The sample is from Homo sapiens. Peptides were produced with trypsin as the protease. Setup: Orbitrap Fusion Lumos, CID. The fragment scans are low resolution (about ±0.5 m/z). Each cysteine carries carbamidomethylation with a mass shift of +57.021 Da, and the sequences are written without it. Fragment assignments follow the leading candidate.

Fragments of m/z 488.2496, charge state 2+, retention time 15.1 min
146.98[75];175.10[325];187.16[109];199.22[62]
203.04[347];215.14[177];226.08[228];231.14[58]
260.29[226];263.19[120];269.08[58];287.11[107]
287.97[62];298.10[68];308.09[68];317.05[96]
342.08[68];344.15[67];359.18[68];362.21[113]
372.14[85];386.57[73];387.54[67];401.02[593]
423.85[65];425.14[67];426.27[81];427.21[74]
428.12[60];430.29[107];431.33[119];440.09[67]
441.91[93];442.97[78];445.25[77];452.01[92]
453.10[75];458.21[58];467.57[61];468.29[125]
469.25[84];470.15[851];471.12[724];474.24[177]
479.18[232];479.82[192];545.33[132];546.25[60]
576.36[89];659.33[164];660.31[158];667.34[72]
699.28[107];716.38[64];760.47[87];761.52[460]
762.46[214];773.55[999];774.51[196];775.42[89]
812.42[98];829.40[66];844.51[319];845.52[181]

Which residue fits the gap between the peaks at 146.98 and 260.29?
The gap comes to 113.31. The residue that fits is leucine or isoleucine (L/I), residue mass 113.08.

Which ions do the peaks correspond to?
y1 146.98, y2 260.29, y3 359.18, y4 430.29, y5 545.33, y6 659.33, y7 773.55, y8 844.51, b2 203.04, b3 317.05, b4 431.33, b7 716.38, b8 829.40, b7-NH3 699.28, b8-NH3 812.42, a2 175.10, prec-H2O^2 479.18, y7+i 774.51, y8+i 845.52

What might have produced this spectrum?
MANNDAVLK
Confidence in the match: 0.99

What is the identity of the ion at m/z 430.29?
m/z: 430.29 | Ion: y4 | Description: the last 4 residues (AVLK), charge 1+